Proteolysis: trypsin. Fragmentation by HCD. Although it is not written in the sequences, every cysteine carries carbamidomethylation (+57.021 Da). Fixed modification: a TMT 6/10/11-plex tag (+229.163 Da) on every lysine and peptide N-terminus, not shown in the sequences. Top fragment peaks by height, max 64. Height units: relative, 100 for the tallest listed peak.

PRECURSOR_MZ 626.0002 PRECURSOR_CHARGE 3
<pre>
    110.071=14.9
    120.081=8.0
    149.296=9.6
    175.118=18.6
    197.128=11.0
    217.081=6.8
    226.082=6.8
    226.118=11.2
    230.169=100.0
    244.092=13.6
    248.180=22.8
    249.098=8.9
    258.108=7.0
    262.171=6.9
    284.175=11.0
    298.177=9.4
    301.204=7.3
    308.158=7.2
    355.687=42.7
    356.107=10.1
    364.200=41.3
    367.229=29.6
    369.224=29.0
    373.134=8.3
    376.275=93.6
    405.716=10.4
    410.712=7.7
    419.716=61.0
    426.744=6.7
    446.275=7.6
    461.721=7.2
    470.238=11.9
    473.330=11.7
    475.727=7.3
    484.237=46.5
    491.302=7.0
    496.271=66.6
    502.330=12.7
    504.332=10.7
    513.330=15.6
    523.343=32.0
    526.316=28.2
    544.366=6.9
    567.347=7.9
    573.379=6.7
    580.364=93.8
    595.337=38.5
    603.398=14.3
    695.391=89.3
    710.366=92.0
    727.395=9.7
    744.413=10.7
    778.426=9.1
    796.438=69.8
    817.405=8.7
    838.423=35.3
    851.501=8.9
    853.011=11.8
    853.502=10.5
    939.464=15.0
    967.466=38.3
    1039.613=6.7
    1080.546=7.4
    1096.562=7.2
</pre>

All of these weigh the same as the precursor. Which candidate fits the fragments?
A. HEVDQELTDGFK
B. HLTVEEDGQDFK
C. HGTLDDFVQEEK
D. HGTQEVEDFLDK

Select A (HEVDQELTDGFK).

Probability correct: 99%
Fragment assignments:
m/z 376.28: y1
m/z 523.34: y2
m/z 580.36: y3
m/z 695.39: y4
m/z 796.44: y5
m/z 367.23: b1
m/z 496.27: b2
m/z 595.34: b3
m/z 710.37: b4
m/z 355.69: b4^2
m/z 838.42: b5
m/z 419.72: b5^2
m/z 967.47: b6
m/z 484.24: b6^2
m/z 1080.55: b7
m/z 778.43: y5-H2O
m/z 410.71: b5-H2O^2
m/z 475.73: b6-NH3^2
m/z 567.35: a3
m/z 217.08: int. TD
m/z 244.09: int. DQ
m/z 258.11: int. QE
m/z 373.13: int. DQE
m/z 110.07: immonium H
m/z 120.08: immonium F
m/z 230.17: cleaved tag